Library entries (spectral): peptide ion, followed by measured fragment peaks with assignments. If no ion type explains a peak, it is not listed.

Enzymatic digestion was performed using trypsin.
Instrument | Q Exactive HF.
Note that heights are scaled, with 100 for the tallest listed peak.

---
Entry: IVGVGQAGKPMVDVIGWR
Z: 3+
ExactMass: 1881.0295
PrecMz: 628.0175
msms:
  - mz: 1072.555
    intensity: 100
    label: "y9"
  - mz: 185.164
    intensity: 62
    label: "a2"
  - mz: 129.102
    intensity: 60
    label: "int(VG-CO)"
  - mz: 159.091
    intensity: 42
    label: "immonium W"
  - mz: 835.443
    intensity: 27
    label: "y16 2+"
  - mz: 270.180
    intensity: 24
    label: "b3"
  - mz: 213.159
    intensity: 22
    label: "b2"
  - mz: 531.307
    intensity: 21
    label: "y4"
  - mz: 186.123
    intensity: 19
    label: "int(GK)"
  - mz: 630.372
    intensity: 18
    label: "y5"
  - mz: 418.224
    intensity: 16
    label: "y3"
  - mz: 757.398
    intensity: 16
    label: "y14 2+"
  - mz: 745.399
    intensity: 14
    label: "y6"
  - mz: 186.088
    intensity: 14
    label: "int(GQ)"
  - mz: 1257.663
    intensity: 14
    label: "y11"
  - mz: 257.160
    intensity: 13
    label: "int(AGK)"
  - mz: 175.118
    intensity: 11
    label: "y1"
  - mz: 157.096
    intensity: 10
    label: "int(VG)"
  - mz: 844.459
    intensity: 10
    label: "y7"
  - mz: 244.107
    intensity: 10
    label: "int(GW)"
  - mz: 1328.702
    intensity: 9
    label: "y12"
  - mz: 101.071
    intensity: 7
    label: "immonium Q"
  - mz: 285.155
    intensity: 7
    label: "int(VGQ)"
  - mz: 171.112
    intensity: 7
    label: "int(IG)"
  - mz: 884.975
    intensity: 7
    label: "y17 2+"
  - mz: 600.824
    intensity: 6
    label: "y10 2+"
Reliability: confident, 99%